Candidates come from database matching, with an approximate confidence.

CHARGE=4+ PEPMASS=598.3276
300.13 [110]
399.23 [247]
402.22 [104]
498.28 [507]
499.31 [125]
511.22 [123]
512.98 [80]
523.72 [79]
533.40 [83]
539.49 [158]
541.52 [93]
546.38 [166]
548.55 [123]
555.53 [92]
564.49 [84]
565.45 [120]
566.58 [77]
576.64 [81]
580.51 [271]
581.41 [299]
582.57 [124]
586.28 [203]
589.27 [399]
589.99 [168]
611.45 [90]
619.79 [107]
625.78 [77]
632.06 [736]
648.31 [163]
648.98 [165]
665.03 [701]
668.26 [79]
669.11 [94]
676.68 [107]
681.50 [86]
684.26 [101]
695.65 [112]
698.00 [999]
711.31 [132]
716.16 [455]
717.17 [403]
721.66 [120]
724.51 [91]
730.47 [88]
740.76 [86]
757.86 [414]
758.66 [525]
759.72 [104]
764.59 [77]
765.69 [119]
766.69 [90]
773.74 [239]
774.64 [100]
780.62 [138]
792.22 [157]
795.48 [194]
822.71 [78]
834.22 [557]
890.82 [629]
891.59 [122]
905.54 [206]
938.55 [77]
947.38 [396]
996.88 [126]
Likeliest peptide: IGAPATAIIDTAGAEKADLIVVGSH
Certainty: 99%
Theoretical neutral mass: 2389.2853 Da
Precursor error: -1.7 ppm
Explained intensity: 30%
Order not shown by the fragments: I1-T6, A7-I9, D10-T11, A14-D18, G23-H25
Peak labels:
300.13 → y3
399.23 → y4
498.28 → y5
499.31 → y5 M+1
511.22 → b6
512.98 → b11++
539.49 → b12-H2O++
548.55 → b12++
611.45 → y6
619.79 → y12++
648.31 → y13++
684.26 → y14++
724.51 → y7
740.76 → b16++ or y23+++
792.22 → y16++
834.22 → b18++
890.82 → b19++
947.38 → b20++
996.88 → b21++

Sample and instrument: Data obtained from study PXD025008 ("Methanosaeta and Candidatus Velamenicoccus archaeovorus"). Enzyme: trypsin. The mass spectrometer used was LTQ Orbitrap Velos, with CID as the fragmentation method. Fragment tolerance: 0.5 m/z.